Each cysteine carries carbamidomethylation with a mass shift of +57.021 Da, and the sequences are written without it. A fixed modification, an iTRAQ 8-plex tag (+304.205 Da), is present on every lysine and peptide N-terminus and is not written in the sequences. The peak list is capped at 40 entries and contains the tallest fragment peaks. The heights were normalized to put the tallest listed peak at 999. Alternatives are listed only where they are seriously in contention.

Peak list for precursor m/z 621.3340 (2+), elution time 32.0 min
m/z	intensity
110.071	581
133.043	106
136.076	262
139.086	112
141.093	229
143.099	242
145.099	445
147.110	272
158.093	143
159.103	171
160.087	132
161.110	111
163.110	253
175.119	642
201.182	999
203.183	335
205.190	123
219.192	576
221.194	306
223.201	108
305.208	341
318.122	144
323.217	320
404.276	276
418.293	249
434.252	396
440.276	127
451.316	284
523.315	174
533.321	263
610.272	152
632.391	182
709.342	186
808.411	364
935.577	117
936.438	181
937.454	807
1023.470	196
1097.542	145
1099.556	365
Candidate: EVVFQCR
Confidence in the match: 0.98
Monoisotopic mass: 1240.6541 Da; Error: -0.5 ppm; Explained intensity: 23%; Bond coverage: 4 of 6; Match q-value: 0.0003; Protein: Basement membrane-specific heparan sulfate proteoglycan core protein (C7M84_024880, A0A3R7MHL2); Protein positions: 5-11; Residues whose order the peaks leave open: F4-C6
Annotated peaks:
175.119 → y1
610.272 → y4
709.342 → y5
808.411 → y6
434.252 → b1
533.321 → b2
632.391 → b3
158.093 → y1-NH3
318.122 → y2-NH3
133.043 → C(cam) immonium

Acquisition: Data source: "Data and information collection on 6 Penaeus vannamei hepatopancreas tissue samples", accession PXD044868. The biological material was derived from Penaeus vannamei. The sample: material: hepatopancreas; treatment: white spot syndrome virus infection; time: 12 h post infection. Cleavage enzyme: trypsin. MS/MS acquired on Q Exactive HF.